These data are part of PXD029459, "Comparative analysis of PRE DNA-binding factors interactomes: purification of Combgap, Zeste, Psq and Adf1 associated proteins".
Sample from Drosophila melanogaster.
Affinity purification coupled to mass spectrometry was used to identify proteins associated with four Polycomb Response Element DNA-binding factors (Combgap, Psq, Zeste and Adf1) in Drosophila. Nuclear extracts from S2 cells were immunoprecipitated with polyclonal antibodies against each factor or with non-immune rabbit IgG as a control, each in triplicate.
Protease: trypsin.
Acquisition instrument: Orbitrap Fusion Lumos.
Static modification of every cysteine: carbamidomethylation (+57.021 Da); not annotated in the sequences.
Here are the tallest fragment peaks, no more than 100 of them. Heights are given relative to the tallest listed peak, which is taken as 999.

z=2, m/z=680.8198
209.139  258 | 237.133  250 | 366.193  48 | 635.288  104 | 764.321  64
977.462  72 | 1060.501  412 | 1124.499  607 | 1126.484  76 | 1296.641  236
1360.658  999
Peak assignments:
y9+	1124.50
y9-CH4SO+	1060.50
a2+	209.14
b2+	237.13
y5+	635.29
y6+	764.32
b3-H2O+	366.19
Putative peptide: HVFNVEPDM(+15.99)TR
Chance of being right: 90%
Other possibilities: none
Monoisotopic mass: 1359.6241 Da; Error: +0.7 ppm; Explained intensity: 56%; Bond coverage: 3 of 10; Measured neutral mass: 1359.625 Da; Stretches of unproven order: H1-V2, F3-V5, P7-R11